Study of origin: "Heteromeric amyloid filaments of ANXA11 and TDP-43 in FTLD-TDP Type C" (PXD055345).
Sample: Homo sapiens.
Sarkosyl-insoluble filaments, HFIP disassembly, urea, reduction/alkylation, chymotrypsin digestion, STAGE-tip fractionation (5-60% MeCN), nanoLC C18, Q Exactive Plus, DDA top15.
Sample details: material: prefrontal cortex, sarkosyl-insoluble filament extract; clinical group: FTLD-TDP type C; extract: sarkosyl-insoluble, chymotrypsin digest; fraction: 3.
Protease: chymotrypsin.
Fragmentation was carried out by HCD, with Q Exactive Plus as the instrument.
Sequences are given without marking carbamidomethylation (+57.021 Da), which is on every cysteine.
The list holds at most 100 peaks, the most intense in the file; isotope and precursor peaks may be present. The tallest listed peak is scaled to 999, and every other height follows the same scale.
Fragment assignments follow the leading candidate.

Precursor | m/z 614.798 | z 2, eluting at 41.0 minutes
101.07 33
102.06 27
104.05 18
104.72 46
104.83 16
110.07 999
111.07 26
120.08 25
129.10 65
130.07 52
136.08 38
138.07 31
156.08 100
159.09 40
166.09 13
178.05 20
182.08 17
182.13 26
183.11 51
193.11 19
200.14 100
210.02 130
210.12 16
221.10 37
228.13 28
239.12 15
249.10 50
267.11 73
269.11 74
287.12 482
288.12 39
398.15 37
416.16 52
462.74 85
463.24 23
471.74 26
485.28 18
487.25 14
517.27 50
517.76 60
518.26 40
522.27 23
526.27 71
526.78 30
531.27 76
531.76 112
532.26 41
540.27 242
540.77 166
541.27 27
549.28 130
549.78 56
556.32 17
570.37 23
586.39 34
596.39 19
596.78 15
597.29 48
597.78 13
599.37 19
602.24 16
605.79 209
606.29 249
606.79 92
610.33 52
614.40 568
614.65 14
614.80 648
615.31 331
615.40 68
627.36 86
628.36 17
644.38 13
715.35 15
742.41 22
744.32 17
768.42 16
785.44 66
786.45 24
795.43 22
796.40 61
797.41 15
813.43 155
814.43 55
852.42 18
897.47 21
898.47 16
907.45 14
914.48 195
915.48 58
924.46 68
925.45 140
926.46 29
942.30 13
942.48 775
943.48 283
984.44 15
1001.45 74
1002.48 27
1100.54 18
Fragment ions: imm. H 110.07; b8 942.48; parent++ 614.80; y2 287.12; b8 iso1 943.48; parent-NH3++ 606.29; b9++ 540.27; parent-H2O++ 605.79; a8 914.48; b9++ iso1 540.77; b7 813.43; b8-NH3 925.45; b9-NH3++ 531.76; a2 200.14; parent-NH3++ iso1 606.79; b6 627.36; b8-H2O++ 462.74; b9-H2O++ 531.27; y2-H2O 269.11; y8 1001.45; EH internal 267.11; b8-H2O 924.46; a7 785.44; b7-NH3 796.40; a8 iso1 915.48; b7 iso1 814.43; b6-NH3 610.33; y3 416.16; EH-H2O internal 249.10; b9-NH3++ iso1 532.26; imm. W 159.09; y2 iso1 288.12; y3-H2O 398.15; a1 101.07; b8-NH3 iso1 926.46; b2 228.13; b9++ iso2 541.27; imm. E 102.06; imm. H iso1 111.07; b8++ 471.74; b8-H2O++ iso1 463.24; b7-H2O 795.43; a6 599.37; imm. M 104.05; b4 485.28; y9 1100.54; b5 556.32; y6 744.32; b6 iso1 628.36; b2-H2O 210.12; y4 602.24; b7-NH3 iso1 797.41; y8-NH3 984.44; EH-CO internal 239.12
Sequence: QVTRAAWEHM
Confidence in the match: 0.99
Mods: none
Chemical formula: C53H81N17O15S
Share of listed intensity explained: 72%
Species: Homo sapiens
Measured neutral mass: 1227.581 Da
Order not shown by the fragments: T3-R4